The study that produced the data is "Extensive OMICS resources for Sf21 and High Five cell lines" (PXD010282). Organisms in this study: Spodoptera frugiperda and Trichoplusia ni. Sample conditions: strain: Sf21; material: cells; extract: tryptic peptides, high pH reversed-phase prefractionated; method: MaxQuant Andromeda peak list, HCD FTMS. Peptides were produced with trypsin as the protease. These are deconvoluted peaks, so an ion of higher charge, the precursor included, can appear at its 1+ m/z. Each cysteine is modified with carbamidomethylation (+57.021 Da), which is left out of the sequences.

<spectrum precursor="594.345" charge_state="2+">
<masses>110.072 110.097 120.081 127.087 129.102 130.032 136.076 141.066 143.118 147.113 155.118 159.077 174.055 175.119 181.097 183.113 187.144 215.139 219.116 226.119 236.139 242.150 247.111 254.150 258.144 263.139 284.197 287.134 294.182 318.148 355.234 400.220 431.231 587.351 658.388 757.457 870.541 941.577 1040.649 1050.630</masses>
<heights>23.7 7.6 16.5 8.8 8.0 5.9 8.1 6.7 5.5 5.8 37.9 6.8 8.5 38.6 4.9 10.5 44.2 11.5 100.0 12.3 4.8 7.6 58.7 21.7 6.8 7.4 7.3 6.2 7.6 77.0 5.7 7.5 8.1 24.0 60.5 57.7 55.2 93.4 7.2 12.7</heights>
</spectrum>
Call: M(ox)VALVAGLLER
Confidence: secure, 99%
Chemical formula: C52H94N14O15S | Monoisotopic mass: 1186.6744 Da | Explained intensity: 72% | Bonds covered: 7 of 10 | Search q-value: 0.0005 | Neutral mass: 1186.675 Da
What each peak is: 175.119 [y1], 183.113 [b2-CH4SO], 219.116 [a2], 242.150 [internal AGL], 247.111 [b2], 254.150 [b3-CH4SO], 284.197 [internal VAL], 287.134 [y2-NH3], 294.182 [y5²⁺], 318.148 [b3], 355.234 [internal ALVA], 400.220 [y3-NH3], 431.231 [b4], 587.351 [y5], 658.388 [y6], 757.457 [y7], 870.541 [y8], 941.577 [y9], 1040.649 [y10]